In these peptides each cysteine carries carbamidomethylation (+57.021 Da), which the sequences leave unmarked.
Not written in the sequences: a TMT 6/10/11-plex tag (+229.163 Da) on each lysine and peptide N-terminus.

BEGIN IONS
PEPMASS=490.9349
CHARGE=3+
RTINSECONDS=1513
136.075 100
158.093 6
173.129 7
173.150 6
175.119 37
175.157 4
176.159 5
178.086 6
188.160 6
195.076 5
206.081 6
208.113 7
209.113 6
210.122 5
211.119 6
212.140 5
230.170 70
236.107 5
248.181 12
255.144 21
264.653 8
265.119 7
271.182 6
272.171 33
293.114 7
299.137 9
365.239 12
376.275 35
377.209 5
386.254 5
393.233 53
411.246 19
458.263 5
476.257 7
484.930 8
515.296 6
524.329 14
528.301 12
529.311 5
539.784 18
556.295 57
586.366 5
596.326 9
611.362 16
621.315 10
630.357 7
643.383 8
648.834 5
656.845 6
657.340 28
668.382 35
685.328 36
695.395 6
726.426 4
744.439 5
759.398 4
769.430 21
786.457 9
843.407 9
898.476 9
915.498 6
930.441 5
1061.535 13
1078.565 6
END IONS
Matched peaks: 136.075 (imm Y); 158.093 (y1-NH3); 175.119 (y1); 230.170 (whole tag); 255.144 (y2-NH3); 265.119 (internal YE-CO); 271.182 (y4 2+); 272.171 (y2); 293.114 (internal YE); 365.239 (a1); 393.233 (b1); 411.246 (y3-NH3); 484.930 (p-H2O 3+); 524.329 (y4-NH3); 528.301 (a2); 539.784 (y9 2+); 556.295 (b2); 611.362 (y5-NH3); 657.340 (a3); 668.382 (y6-NH3); 769.430 (y7-NH3); 786.457 (y7); 843.407 (b5); 898.476 (y8-NH3); 915.498 (y8); 930.441 (b6); 1061.535 (y9-NH3); 1078.565 (y9)
Best hit: YYETGSIRPR, 0.99
Modifications: only the fixed ones; Calculated mass: 1469.7830 Da; Mass error: -0.1 ppm; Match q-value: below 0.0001; Taxon: Homo sapiens; Measured neutral mass: 1469.783 Da; Order taken from the database: T4-G5, I7-R8

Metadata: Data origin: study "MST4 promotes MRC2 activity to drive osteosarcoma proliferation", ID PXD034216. The sample was prepared from Homo sapiens. Sample details: strain: SaOS-2; material: osteosarcoma cells; tmt mix: MST4 overexpression and empty vector control, three replicates each. Protease for the digest: trypsin. Recorded with HCD fragmentation (instrument: Orbitrap Fusion).